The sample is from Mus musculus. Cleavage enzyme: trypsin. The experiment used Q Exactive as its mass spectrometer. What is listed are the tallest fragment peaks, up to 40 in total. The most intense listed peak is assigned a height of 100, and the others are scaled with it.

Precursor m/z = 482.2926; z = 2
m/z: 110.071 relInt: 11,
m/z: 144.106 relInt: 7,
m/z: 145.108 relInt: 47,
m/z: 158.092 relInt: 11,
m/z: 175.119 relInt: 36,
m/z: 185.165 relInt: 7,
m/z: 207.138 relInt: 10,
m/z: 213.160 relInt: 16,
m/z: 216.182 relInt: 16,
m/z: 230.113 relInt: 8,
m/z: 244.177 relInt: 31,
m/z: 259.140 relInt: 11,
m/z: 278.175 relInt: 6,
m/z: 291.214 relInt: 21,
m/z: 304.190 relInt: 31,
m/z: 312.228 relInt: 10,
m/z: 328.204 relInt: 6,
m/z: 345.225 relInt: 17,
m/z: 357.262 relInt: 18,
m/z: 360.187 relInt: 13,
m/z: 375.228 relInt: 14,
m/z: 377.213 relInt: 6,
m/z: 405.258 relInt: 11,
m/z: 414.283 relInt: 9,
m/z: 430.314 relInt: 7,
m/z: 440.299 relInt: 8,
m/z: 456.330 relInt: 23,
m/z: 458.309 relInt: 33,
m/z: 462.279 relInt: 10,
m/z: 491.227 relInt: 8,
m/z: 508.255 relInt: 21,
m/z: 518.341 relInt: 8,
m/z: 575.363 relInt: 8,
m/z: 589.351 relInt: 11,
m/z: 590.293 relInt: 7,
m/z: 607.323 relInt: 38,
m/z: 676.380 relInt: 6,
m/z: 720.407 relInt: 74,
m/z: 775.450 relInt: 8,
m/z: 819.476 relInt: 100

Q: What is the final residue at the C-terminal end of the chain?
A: R = arginine.

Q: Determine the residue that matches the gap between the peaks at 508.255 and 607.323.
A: Peak-to-peak difference 99.068; matches valine (V), residue mass 99.068.

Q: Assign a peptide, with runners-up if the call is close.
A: [+144.1021]-VIVMTTR (0.99)

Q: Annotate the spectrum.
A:
mz,ion
175.119,y1
377.213,y3
508.255,y4
607.323,y5
720.407,y6
244.177,b1
357.262,b2
456.330,b3
158.092,y1-NH3
259.140,y2-NH3
360.187,y3-NH3
491.227,y4-NH3
590.293,y5-NH3
216.182,a1
185.165,internal IV-CO
213.160,internal IV
145.108,tag ion